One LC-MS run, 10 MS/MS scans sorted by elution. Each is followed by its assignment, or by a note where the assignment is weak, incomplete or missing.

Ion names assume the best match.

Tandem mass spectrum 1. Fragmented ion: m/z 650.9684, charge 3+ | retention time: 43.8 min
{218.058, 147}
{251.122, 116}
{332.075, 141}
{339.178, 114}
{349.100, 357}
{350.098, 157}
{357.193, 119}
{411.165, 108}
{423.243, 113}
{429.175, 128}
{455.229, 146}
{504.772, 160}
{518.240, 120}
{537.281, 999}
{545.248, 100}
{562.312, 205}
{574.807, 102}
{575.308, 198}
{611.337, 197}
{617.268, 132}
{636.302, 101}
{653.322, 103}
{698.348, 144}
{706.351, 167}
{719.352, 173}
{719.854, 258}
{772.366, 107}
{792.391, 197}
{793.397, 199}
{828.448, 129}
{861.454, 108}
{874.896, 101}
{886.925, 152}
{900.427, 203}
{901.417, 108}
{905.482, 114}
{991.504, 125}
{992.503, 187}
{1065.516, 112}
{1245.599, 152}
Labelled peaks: 251.122: b6 2+; 617.268: b15 2+
Candidates:
* NSGGGKGSGSGKGSDGDGERGK	0.35
* DSQQDELDDLGEM(+15.99)RRK	0.15
Neutral mass: 1949.883 Da

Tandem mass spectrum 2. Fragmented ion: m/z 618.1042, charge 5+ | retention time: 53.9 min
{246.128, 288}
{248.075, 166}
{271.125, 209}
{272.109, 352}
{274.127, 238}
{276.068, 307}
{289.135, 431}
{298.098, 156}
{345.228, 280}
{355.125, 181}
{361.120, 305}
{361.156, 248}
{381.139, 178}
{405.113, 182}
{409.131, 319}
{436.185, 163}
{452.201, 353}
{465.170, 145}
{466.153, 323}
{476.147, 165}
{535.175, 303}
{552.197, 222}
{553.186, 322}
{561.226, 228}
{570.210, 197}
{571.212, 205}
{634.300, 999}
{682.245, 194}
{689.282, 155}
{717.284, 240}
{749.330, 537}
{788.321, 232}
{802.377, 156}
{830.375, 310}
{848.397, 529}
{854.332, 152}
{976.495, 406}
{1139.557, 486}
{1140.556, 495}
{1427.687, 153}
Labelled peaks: 345.228: y3; 361.120: int C(+57.02)EA; 361.156: int SC(+57.02)L; 405.113: int DC(+57.02)E; 452.201: int C(+57.02)KY; 476.147: int DC(+57.02)EA; 634.300: y5; 749.330: y6; 848.397: y7; 976.495: y8; 1139.557: y9; 1140.556: y9 isotope; 1427.687: y11
Candidates:
* IIQC(+57.02)HGSFATASC(+57.02)LIC(+57.02)KYKVDC(+57.02)EAVR	0.90
Neutral mass: 3085.485 Da

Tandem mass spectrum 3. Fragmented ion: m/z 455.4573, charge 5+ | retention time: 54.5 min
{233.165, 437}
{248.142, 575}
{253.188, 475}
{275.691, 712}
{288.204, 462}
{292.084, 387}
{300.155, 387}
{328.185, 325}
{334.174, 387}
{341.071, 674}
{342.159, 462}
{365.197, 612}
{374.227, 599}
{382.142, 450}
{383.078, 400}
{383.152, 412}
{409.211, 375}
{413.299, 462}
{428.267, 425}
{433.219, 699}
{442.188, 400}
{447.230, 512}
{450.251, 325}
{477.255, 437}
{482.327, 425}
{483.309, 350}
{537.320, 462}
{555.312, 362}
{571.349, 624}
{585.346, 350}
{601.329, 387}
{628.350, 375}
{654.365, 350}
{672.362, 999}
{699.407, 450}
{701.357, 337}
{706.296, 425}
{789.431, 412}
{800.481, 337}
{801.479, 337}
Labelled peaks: 300.155: b3; 447.230: b4; 571.349: y10 2+; 654.365: y6-H2O; 672.362: y6
Candidates:
* LADFALLC(+57.02)LDGKRKPVTEAR	0.30
Neutral mass: 2272.250 Da

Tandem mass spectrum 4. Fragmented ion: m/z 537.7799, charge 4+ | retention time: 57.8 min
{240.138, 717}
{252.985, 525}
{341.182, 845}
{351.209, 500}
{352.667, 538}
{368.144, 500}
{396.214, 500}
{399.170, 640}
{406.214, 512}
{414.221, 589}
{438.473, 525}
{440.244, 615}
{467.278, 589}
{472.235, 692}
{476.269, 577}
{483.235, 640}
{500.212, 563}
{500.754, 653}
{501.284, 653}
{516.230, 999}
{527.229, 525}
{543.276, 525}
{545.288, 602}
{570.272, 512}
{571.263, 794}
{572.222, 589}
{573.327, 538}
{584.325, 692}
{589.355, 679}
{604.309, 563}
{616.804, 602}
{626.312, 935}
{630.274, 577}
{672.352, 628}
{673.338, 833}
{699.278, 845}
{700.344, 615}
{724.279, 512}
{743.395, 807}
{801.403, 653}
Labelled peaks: no ion series assigned
Candidates: unassigned
Neutral mass: 2147.090 Da

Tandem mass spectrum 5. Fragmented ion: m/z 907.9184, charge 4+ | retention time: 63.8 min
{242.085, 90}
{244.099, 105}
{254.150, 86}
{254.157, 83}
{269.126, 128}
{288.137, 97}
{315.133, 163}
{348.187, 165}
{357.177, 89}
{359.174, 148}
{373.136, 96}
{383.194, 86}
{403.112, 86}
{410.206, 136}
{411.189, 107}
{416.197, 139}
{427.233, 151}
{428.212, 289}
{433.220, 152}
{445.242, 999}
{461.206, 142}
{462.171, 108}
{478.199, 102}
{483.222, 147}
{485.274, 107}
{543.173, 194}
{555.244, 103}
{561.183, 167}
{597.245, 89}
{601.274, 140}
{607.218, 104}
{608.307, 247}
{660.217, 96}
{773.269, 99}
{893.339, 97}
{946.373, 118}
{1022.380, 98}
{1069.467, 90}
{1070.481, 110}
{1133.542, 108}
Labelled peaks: 315.133: int NEA; 348.187: y3; 357.177: int INE; 373.136: int DQE; 403.112: int DGDD; 427.233: y4-H2O; 428.212: y4-NH3; 445.242: y4; 485.274: int VKQE; 601.274: b8-H2O; 608.307: y5; 1069.467: y9
Candidates:
* AGGAGFGTDGDDQEAINEAISVKQEVTDMNYPSNK	0.60
Neutral mass: 3627.644 Da

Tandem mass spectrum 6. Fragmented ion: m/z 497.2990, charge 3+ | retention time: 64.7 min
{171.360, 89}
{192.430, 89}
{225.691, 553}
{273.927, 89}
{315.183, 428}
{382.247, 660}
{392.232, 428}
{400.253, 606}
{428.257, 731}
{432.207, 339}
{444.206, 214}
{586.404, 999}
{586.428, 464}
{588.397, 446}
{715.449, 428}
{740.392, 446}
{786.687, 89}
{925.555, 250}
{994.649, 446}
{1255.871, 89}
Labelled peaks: no ion series assigned
Candidates: no peptide assigned
Neutral mass: 1488.875 Da

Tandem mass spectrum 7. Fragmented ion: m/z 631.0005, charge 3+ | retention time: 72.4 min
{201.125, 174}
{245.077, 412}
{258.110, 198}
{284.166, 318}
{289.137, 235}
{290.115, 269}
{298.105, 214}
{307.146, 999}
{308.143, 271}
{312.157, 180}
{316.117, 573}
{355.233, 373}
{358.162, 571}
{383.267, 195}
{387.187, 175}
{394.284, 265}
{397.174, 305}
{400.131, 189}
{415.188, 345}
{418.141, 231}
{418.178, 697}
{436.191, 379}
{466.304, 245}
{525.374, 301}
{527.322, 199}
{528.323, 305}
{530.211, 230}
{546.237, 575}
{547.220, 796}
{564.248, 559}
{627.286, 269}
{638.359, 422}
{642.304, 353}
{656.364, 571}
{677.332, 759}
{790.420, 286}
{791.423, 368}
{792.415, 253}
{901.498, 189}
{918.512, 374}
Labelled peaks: no ion series assigned
Candidates: no reliable match
Neutral mass: 1889.980 Da

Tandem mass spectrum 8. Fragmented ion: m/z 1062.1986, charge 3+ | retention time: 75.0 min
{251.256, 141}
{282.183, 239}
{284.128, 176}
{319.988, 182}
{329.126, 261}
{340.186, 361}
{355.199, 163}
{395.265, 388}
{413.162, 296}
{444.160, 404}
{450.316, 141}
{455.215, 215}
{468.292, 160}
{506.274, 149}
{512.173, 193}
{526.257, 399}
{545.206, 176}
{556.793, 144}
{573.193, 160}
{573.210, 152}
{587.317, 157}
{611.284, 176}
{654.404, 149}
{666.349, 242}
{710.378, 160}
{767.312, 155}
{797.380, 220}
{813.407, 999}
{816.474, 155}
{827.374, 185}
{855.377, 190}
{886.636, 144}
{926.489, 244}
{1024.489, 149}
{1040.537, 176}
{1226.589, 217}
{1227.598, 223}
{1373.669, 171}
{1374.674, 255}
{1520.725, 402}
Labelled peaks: 282.183: int PLA; 284.128: int PAD; 329.126: b3; 340.186: int EPL; 355.199: int KPE; 395.265: int PLAI; 444.160: b4; 455.215: int DEPL; 545.206: a5; 573.193: b5; 587.317: y4; 654.404: int PLAIMK; 813.407: y6; 926.489: y7; 1040.537: y8; 1226.589: b11; 1227.598: b11 isotope; 1373.669: y11; 1374.674: y11 isotope; 1520.725: y12
Candidates:
* C(+57.02)PADEPLAIMKPEIVFFGENLPEQFHR	0.90
Neutral mass: 3183.574 Da

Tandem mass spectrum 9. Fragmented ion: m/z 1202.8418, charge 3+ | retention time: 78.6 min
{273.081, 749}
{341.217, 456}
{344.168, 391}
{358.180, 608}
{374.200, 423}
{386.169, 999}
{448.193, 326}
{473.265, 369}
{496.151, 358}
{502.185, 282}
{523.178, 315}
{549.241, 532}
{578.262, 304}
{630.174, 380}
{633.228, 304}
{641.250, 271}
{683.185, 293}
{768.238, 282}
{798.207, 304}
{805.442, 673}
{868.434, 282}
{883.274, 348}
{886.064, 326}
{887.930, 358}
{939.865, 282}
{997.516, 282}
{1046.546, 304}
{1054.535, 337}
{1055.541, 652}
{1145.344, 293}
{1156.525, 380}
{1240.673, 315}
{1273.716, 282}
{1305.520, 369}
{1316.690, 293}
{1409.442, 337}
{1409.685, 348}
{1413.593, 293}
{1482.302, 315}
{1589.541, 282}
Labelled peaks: no ion series assigned
Candidates: unassigned
Neutral mass: 3605.504 Da

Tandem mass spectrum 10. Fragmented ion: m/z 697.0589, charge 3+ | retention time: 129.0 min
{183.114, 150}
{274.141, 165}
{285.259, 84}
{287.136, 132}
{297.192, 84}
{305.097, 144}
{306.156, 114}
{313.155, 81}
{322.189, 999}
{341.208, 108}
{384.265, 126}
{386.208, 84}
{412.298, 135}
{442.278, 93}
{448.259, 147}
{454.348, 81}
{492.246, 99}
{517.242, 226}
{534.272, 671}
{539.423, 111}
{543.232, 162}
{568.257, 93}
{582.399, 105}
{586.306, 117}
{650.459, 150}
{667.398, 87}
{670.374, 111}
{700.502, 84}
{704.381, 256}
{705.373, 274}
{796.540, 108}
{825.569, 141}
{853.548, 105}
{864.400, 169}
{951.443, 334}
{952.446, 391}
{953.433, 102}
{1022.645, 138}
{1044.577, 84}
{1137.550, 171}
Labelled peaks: 274.141: int SVS; 287.136: int TGAG; 305.097: int SC(+57.02)G; 322.189: y2; 454.348: b4; 517.242: y4-NH3; 534.272: y4; 650.459: b6-H2O; 704.381: y6; 796.540: b8; 853.548: b9; 864.400: y7; 951.443: y8; 952.446: y8 isotope; 1022.645: b11-NH3; 1137.550: y10
Candidates:
* KIIVLTGAGVSVSC(+57.02)GIPDFR	0.90
Neutral mass: 2088.155 Da

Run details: Origin (species): Homo sapiens. The study examines how the deacetylase Sirt1 binds and deacetylates the tumor suppressor p53, using recombinant proteins expressed in E. coli. Acetylated and non-acetylated p53 variants (monomeric, dimeric, tetrameric) were incubated with Sirt1 and analysed by native MS, time-resolved deacetylation LC-MS and DSBU cross-linking MS. The sample: material: recombinant Sirt1; treatment: DSBU cross-linking; extract: AspN and trypsin digest. The sample was digested using trypsin.